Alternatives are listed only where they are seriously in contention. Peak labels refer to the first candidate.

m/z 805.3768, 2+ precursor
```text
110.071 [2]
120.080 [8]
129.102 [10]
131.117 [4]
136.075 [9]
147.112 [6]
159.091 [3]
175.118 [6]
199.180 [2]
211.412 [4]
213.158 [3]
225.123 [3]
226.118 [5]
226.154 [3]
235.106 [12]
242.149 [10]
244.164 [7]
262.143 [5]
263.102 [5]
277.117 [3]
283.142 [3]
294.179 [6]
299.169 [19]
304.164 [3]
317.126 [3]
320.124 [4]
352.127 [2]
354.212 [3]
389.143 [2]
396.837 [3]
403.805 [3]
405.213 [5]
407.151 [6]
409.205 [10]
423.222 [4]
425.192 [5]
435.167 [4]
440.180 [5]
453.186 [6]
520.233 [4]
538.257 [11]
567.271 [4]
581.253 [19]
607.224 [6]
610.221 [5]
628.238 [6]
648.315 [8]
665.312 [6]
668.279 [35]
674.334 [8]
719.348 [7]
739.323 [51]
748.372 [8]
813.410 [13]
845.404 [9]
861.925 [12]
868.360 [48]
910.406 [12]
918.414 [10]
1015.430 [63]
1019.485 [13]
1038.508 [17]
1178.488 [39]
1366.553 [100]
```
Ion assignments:
147.112: y1+ +K
294.179: y2+ +F
423.222: y3+ +E
538.257: y4+ +D
813.410: y6+ +FK
674.334: y11++
263.102: b2+ +DF
320.124: b3+ +G
407.151: b4+ +S
129.102: y1-H2O+
405.213: y3-H2O+
520.233: y4-H2O+
1038.508: y8-H2O+
665.312: y11-H2O++
389.143: b4-H2O+
235.106: a2+
120.080: imm(F)
Assignment: DFGSFDKFKDEFK
Certainty: 0.99
Competing matches: nothing close
Molecular formula: C76H104N16O23; Calculated mass: 1608.7460 Da; Bond coverage: 8 of 12; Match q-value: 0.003; Protein match: Superoxide dismutase (PPAR00522_LOCUS9957, A0A7S0YJF9); Order not shown by the fragments: D1-F2, F5-K7, F8-K9

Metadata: The sample was sourced from Polytomella sp. SAG 198.80. Sample details: strain: SAG 198.80; material: cells; medium: HAP medium with acetate (1 gC/L); time: exponential growth phase. Peptides were produced with trypsin as the protease. The instrument used was Q Exactive HF.